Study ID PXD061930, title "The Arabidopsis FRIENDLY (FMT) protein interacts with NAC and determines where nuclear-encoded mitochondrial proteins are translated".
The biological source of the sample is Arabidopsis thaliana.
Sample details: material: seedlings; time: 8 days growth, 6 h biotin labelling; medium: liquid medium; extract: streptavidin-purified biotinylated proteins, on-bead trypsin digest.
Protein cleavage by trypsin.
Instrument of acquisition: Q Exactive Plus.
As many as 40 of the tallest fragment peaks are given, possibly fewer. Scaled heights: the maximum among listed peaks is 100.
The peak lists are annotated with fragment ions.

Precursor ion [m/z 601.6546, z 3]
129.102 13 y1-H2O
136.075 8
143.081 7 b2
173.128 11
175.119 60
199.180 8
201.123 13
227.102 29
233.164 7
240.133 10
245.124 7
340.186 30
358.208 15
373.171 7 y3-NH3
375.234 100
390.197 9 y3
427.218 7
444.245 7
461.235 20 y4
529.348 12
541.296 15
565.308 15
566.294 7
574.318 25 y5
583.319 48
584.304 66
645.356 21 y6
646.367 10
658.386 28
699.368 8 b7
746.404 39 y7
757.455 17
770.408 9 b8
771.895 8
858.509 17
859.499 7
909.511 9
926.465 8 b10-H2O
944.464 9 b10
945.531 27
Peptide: AADVKDVASSITAIANEK 99%
PTMs: none | Chemical formula: C76H131N21O29 | Theoretical neutral mass: 1801.9422 Da | Mass error: -0.1 ppm | Explained intensity: 23% | Cleavages seen: 9 of 17 | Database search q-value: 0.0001 | Measured neutral mass: 1801.942 Da